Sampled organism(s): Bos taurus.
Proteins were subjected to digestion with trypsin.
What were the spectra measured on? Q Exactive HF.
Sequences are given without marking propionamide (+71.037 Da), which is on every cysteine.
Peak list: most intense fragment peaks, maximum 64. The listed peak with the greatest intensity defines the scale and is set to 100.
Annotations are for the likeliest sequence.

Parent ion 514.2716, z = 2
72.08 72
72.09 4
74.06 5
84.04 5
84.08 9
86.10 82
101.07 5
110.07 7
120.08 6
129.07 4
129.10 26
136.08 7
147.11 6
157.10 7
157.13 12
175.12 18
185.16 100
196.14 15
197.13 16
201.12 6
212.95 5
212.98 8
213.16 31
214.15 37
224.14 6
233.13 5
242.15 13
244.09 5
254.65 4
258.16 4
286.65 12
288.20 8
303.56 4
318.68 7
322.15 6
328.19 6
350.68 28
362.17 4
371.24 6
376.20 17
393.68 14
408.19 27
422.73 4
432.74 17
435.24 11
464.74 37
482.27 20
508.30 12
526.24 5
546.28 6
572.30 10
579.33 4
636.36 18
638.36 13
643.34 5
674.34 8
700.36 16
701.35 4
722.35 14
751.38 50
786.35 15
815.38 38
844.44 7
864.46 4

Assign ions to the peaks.
175.12	y1 +R
322.15	y2 +M[Oxidation]
435.24	y3 +L
572.30	y4 +H
286.65	y4^2
643.34	y5 +A
700.36	y6 +G
350.68	y6^2
815.38	y7 +D
408.19	y7^2
464.74	y8^2 +L
213.16	b2 +VL
328.19	b3 +D
258.16	y2-64
371.24	y3-64
508.30	y4-64
254.65	y4-64^2
579.33	y5-64
636.36	y6-64
318.68	y6-64^2
751.38	y7-64
376.20	y7-64^2
864.46	y8-64
432.74	y8-64^2
185.16	a2
482.27	precursor-64^2
101.07	int. GA-28
129.07	int. GA
244.09	int. DGA
72.08	immonium V
86.10	immonium L/I
110.07	immonium H

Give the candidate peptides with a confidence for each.
VLDGAHLM[Oxidation]R 0.99

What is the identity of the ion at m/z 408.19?
The signal at m/z 408.19 corresponds to y7^2, namely the last 7 residues (DGAHLMR), charge 2+.

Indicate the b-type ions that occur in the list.
b2 and b3.